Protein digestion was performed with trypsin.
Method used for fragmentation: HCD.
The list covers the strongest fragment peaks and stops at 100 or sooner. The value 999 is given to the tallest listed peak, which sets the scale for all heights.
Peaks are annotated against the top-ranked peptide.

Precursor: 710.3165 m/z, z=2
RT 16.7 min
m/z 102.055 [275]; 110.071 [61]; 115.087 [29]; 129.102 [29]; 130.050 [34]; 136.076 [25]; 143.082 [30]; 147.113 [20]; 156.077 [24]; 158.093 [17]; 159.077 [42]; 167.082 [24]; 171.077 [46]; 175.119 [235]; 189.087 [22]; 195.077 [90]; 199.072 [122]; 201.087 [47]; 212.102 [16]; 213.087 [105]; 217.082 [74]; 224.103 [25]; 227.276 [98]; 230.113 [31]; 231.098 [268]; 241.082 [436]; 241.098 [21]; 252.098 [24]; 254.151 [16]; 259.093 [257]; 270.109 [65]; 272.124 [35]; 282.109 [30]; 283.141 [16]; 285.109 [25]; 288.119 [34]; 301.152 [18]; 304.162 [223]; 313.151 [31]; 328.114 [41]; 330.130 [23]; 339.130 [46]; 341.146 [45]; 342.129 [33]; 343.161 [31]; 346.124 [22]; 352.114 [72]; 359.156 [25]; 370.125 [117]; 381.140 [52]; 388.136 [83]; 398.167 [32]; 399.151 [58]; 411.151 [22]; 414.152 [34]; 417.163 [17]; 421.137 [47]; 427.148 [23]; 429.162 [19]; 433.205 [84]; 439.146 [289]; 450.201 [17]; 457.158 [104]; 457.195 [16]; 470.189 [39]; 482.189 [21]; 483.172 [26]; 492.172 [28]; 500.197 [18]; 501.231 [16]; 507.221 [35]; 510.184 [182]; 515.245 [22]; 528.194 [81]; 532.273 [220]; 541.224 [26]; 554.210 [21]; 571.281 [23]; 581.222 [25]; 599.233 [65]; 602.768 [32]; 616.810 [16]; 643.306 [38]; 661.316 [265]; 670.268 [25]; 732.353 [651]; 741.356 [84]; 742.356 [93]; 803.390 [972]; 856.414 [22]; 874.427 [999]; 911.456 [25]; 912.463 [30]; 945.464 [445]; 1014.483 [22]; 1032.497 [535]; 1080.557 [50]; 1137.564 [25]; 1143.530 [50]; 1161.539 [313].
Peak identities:
- a1, 102.055
- int(AA-CO), 115.087
- int(AA), 143.082
- y1-NH3, 158.093
- int(SA), 159.077
- y1, 175.119
- int(ES-CO), 189.087
- int(ES-H2O), 199.072
- int(AE), 201.087
- int(SAA-H2O), 212.102
- int(ES), 217.082
- int(SAA), 230.113
- a2, 231.098
- b2-H2O, 241.082
- b2, 259.093
- int(ESA-H2O), 270.109
- int(AAE), 272.124
- int(ESA), 288.119
- int(SAAA), 301.152
- y2, 304.162
- int(EES-H2O), 328.114
- int(AAAE), 343.161
- int(EES), 346.124
- int(ESAA), 359.156
- b3-H2O, 370.125
- b3, 388.136
- int(EESA), 417.163
- y3, 433.205
- b4-H2O, 457.158
- y4-NH3, 515.245
- b5-H2O, 528.194
- y4, 532.273
- b6-H2O, 599.233
- y5-H2O, 643.306
- y5, 661.316
- b7-H2O, 670.268
- y6, 732.353
- y7, 803.390
- y8-H2O, 856.414
- y8, 874.427
- y9, 945.464
- y10-H2O, 1014.483
- y10, 1032.497
- y11-H2O, 1143.530
- y11, 1161.539
Match: EEESAAAAEVEER
How sure: near certain
Modifications: none; Precursor error: +1.6 ppm; Matched intensity: 76%; Precursor neutral mass: 1418.618 Da; Order not fixed by the main ion series: none